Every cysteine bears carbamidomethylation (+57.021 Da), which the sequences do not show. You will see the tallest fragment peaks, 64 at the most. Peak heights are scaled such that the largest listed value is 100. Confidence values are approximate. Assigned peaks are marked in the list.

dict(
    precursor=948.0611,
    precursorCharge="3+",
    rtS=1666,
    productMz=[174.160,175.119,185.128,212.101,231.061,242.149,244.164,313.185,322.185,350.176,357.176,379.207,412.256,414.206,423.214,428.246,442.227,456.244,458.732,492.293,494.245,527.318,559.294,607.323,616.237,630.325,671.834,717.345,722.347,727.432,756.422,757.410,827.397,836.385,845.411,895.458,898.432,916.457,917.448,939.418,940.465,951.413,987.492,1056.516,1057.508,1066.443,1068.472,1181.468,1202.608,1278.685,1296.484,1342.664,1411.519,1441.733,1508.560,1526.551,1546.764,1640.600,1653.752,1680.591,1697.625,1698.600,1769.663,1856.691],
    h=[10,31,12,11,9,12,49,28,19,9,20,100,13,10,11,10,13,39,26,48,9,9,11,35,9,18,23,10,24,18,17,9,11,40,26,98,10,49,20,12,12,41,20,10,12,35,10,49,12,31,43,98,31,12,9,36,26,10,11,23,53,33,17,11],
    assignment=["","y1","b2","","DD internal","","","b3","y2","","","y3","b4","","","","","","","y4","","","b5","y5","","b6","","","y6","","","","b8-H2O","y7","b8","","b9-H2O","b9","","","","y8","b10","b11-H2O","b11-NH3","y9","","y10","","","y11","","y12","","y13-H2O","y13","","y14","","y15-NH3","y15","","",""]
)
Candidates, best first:
1. LAQVM(ox)ASQAASAGNDDDDDDNDDLGFR 99%
Mods: oxidation on M5; Formula: C112H172N34O51S; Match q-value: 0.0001; Precursor neutral mass: 2841.161 Da; Residues the ladder does not order: L1-A2, S7-Q8, S11-A12

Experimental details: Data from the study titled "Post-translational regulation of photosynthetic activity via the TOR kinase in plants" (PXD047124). Species sampled: Nicotiana benthamiana. Sample details: material: leaf; treatment: biotin labelling; extract: streptavidin enrichment of biotinylated proteins. For digestion, trypsin was used. Setup: Q Exactive, HCD.